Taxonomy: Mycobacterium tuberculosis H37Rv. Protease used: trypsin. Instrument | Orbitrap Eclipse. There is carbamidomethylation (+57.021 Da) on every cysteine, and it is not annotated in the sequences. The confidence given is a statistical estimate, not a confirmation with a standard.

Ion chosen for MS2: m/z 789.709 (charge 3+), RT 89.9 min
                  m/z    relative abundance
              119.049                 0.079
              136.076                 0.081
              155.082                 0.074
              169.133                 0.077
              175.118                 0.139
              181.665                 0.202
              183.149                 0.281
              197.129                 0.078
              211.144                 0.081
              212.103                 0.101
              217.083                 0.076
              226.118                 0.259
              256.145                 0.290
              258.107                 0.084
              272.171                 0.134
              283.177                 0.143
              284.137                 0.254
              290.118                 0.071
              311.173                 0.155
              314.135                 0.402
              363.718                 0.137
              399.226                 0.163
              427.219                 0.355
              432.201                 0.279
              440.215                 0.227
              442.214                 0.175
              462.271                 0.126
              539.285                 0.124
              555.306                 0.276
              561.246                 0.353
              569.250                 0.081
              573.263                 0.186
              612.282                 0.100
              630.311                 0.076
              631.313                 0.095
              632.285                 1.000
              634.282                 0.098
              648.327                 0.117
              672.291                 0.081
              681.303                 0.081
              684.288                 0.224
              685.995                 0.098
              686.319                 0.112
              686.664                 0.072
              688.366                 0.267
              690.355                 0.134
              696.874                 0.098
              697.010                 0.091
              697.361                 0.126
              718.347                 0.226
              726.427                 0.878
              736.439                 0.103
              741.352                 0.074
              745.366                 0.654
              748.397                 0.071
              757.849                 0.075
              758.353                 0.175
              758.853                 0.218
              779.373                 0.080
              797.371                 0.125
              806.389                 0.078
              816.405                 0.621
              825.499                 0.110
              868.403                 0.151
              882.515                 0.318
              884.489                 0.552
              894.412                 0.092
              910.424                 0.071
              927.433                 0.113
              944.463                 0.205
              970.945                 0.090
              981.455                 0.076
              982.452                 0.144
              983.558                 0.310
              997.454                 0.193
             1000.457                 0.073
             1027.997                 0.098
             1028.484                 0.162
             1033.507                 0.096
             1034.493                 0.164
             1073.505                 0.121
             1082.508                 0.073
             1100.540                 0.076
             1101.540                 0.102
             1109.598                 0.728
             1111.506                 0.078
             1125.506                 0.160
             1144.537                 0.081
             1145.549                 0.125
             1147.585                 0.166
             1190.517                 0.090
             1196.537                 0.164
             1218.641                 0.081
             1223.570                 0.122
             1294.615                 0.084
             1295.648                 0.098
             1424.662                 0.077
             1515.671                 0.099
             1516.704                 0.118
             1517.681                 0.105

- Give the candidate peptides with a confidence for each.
  TDPIPVDQEDLAEQAIAECPR
Conf.: high, 99%

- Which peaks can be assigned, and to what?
  175.118 (y1) | 217.083 (b2) | 272.171 (y2) | 314.135 (b3) | 399.226 (a4) | 427.219 (b4) | 432.201 (y3) | 440.215 (internal-PVDQ) | 561.246 (y4) | 632.285 (y5) | 684.288 (internal-PVDQED) | 745.366 (y6) | 816.405 (y7) | 927.433 (y8-NH3) | 944.463 (y8) | 970.945 (y17²⁺) | 1073.505 (y9) | 1144.537 (y10) | 1223.570 (b11) | 1294.615 (b12)
Another precursor seems to contribute: GEPWPQPVPEPAFK, charge 2, m/z 789.90; its peaks: 462.271 (y4) | 688.366 (y6) | 884.489 (y8) | 1109.598 (y10)